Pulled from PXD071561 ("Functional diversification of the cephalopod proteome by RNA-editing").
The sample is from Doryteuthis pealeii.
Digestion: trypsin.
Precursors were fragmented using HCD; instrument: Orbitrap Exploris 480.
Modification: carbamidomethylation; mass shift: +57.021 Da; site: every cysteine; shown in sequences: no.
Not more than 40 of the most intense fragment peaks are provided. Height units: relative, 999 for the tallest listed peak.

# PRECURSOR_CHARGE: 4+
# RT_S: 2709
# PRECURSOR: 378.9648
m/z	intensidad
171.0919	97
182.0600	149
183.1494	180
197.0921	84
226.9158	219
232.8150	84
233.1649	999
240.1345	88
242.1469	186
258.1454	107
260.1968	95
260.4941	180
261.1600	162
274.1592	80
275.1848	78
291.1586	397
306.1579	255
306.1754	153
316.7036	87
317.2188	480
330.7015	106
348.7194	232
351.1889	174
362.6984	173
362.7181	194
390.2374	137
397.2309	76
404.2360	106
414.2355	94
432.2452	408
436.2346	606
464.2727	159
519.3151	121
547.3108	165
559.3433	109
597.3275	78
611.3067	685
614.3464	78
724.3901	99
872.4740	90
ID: FIGHRLM(ox)PLDGIK
Conf.: very strong, 99%
Modifications: oxidation on M7 | Chemical formula: C69H113N19O17S | Mass error: +1.2 ppm | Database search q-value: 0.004 | Order not fixed by the main ion series: F1-I2, G3-R5, P8-L9, I12-K13
Fragment ions:
260.1968 y2
317.2188 y3
432.2452 y4
261.1600 b2
306.1754 b5²⁺
362.7181 b6²⁺
242.1469 b6³⁺
436.2346 b7²⁺
291.1586 b7³⁺
414.2355 y4-H2O
233.1649 a2
351.1889 int. GHR
464.2727 int. IGHR